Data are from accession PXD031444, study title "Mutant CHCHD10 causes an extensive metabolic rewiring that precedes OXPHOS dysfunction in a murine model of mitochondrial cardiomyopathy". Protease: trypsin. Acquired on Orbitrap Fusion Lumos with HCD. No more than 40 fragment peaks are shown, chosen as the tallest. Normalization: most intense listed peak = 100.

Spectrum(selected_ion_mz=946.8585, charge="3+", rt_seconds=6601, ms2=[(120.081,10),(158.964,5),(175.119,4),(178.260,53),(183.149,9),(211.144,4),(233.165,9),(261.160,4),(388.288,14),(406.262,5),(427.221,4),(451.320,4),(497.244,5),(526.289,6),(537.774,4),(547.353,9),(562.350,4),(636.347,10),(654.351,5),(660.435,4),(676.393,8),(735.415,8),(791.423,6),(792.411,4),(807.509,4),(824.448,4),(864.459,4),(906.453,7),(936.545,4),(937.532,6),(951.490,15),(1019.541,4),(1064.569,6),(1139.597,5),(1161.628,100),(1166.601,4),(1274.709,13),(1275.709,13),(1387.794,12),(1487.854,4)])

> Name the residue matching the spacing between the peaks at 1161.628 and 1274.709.
A residue mass of 113.084, that of leucine or isoleucine (L/I), matches the observed gap of 113.081.

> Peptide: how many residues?
22 residues in total.

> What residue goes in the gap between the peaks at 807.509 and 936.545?
Subtraction gives 129.036, which matches the residue mass of glutamate (E) (129.043).

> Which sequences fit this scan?
FLNK[+304.2071]EDDSVVLIPLSEVFQVSR
Conf.: 99%
Runners-up: n/a

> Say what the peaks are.
immonium F = 120.08, y(1) = 175.12, int. IP-CO = 183.15, int. IP = 211.14, a(2) = 233.17, b(2) = 261.16, int. PLSE = 427.22, b(6)++ = 526.29, int. NK[+304.2071] = 547.35, int. K[+304.2071]E = 562.35, y(5) = 636.35, int. LNK[+304.2071] = 660.44, int. NK[+304.2071]E = 676.39, y(6) = 735.42, int. NK[+304.2071]ED = 791.42, int. K[+304.2071]EDD = 792.41, b(4) = 807.51, y(7) = 864.46, b(5) = 936.55, y(8) = 951.49, y(9) = 1064.57, y(10) = 1161.63, b(7) = 1166.60, y(11) = 1274.71, y(11) isotope = 1275.71, y(12) = 1387.79

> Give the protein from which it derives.
Ecto-ADP-ribosyltransferase 3 (Art3, Q8R2G4), residues 213 to 234.

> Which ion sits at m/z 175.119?
The peak at m/z 175.119 is assigned to y(1), which represents the last residue (R), charge 1+.

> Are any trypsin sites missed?
Cleavage did not occur after K4; the total is 1.